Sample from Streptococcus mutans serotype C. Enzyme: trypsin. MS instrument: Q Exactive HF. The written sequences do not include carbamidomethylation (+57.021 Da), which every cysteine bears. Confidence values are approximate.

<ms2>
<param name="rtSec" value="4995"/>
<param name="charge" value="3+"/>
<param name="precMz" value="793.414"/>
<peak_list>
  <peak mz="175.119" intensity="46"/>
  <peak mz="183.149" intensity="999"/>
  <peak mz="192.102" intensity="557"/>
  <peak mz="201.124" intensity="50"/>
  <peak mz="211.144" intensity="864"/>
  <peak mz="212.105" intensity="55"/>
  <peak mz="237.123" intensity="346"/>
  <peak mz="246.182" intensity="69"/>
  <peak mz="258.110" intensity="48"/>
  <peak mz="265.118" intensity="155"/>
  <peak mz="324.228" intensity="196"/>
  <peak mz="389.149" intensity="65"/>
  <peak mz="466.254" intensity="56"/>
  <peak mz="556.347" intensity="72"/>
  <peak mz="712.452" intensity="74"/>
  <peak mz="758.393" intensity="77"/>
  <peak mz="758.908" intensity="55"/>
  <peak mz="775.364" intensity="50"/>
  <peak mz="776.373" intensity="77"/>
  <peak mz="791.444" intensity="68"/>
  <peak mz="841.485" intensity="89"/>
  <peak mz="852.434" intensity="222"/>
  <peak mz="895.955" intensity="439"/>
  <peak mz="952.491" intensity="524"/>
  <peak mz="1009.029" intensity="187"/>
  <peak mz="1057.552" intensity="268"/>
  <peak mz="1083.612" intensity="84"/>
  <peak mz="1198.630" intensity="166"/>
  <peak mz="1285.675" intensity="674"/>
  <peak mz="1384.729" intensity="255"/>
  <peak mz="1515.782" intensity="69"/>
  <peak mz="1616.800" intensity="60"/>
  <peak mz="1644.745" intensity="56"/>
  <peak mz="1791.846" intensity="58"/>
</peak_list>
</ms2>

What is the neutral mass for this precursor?
2377.220 Da = 3 × (m/z − 1.00728).

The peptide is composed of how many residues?
21 residues.

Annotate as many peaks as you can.
246.182 is y2 | 556.347 is y5 | 712.452 is y6 | 841.485 is y7 | 1083.612 is y9 | 1198.630 is y10 | 1285.675 is y11 | 1384.729 is y12 | 1515.782 is y13 | 758.393 is y13^2 | 1616.800 is y14 | 852.434 is y15^2 | 895.955 is y16^2 | 952.491 is y17^2 | 1009.029 is y18^2 | 1057.552 is y19^2 | 265.118 is b2 | 237.123 is a2 | 183.149 is internal PL-28 | 201.124 is internal LS | 211.144 is internal PL | 324.228 is internal PLL

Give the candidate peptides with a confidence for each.
1. YTPLLSSTMVSDELERPNVVK, secure

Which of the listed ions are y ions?
y2, y5, y6, y7, y9, y10, y11, y12, y13, y14, y15, y16, y17, y18 and y19.

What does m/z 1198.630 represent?
m/z: 1198.630 | Ion: y10 | Description: the last 10 residues (DELERPNVVK), charge 1+